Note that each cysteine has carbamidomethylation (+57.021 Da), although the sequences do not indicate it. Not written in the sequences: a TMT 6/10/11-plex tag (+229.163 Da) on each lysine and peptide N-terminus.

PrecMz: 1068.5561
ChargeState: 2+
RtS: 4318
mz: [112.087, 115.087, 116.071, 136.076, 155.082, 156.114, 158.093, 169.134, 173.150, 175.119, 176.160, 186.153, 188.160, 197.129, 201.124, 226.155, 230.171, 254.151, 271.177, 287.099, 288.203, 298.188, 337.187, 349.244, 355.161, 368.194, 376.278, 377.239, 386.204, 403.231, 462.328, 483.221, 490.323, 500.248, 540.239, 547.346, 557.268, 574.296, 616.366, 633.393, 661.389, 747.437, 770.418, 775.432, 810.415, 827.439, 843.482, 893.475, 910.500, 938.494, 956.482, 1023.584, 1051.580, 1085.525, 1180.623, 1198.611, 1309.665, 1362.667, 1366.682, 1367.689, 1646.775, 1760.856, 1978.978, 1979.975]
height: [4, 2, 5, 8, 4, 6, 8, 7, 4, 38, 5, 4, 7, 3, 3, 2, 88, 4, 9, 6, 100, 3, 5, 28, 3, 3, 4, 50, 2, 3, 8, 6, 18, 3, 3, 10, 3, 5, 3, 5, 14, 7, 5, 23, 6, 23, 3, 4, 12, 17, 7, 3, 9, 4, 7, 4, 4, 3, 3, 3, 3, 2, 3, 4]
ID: FLGNNYLEEGPVGNDIR
Confidence: 99%
Formula: C92[13C]4H147N24[15N]O30 | Monoisotopic mass: 2135.0850 Da | Cleavages seen: 14 of 16 | Protein match: AMP deaminase 1 (Ampd1, Q3V1D3) | Taxon: Mus musculus | Observed mass: 2135.098 Da | Order not shown by the fragments: P11-V12, G13-N14
Annotated peaks: 112.087 = imm(R-17) | 136.076 = imm(Y) | 155.082 = int(GP) | 158.093 = y1-17 | 169.134 = int(PV-28) | 175.119 = y1 | 197.129 = int(PV) | 230.171 = intact tag | 254.151 = int(GPV) | 271.177 = y2-17 | 287.099 = int(GND) | 288.203 = y2 | 349.244 = a1 | 368.194 = int(PVGN) | 377.239 = b1 | 386.204 = y3-17 | 403.231 = y3 | 462.328 = a2 | 483.221 = int(PVGND) | 490.323 = b2 | 500.248 = y4-17 | 547.346 = b3 | 557.268 = y5-17 | 574.296 = y5 | 633.393 = a4 | 661.389 = b4 | 747.437 = a5 | 770.418 = y7 | 775.432 = b5 | 810.415 = y8-17 | 827.439 = y8 | 910.500 = a6 | 938.494 = b6 | 956.482 = y9 | 1023.584 = a7 | 1051.580 = b7 | 1085.525 = y10 | 1180.623 = b8 | 1198.611 = y11 | 1309.665 = b9 | 1366.682 = b10 | 1367.689 = b10 M+1 | 1646.775 = y15

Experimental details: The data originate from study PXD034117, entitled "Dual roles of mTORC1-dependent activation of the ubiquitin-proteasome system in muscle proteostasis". Origin (species): Mus musculus. Recorded for this sample: material: skeletal muscle. The protein sample was treated with trypsin for digestion. Measurements were performed with Q Exactive HF as the instrument.